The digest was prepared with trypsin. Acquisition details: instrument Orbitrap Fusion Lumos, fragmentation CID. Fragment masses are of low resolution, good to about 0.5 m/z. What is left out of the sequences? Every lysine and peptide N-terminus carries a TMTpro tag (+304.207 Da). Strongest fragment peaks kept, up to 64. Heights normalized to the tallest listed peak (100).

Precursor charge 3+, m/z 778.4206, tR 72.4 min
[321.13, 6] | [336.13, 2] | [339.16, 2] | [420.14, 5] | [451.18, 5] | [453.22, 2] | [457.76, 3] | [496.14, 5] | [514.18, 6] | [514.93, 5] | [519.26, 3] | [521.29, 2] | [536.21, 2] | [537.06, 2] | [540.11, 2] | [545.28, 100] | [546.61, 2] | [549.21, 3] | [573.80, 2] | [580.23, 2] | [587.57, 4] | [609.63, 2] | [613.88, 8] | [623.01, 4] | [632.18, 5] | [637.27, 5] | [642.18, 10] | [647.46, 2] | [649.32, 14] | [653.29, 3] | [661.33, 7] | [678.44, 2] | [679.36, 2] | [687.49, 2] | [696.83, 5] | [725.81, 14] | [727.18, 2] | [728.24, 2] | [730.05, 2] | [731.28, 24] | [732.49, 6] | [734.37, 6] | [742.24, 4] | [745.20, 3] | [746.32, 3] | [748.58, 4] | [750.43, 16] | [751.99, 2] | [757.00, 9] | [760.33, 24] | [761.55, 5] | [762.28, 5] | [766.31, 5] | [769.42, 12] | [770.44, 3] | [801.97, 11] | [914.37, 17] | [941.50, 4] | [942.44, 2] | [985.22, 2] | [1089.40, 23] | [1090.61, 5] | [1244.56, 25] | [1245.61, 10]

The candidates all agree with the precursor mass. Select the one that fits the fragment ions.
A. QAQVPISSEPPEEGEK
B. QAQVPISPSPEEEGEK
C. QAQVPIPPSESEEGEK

Answer A: QAQVPISSEPPEEGEK.

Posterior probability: 99%
What each peak is: {"y1": 451.18, "y7²⁺": 545.28, "b8-H2O²⁺": 549.21, "y2": 580.23, "b3": 632.18, "y3": 637.27, "y9²⁺": 653.29, "y10²⁺": 696.83, "b4": 731.28, "y4": 766.31, "y12²⁺": 801.97, "b6": 941.50, "b6 13C": 942.44, "y7": 1089.40, "b9": 1244.56, "b9 13C": 1245.61}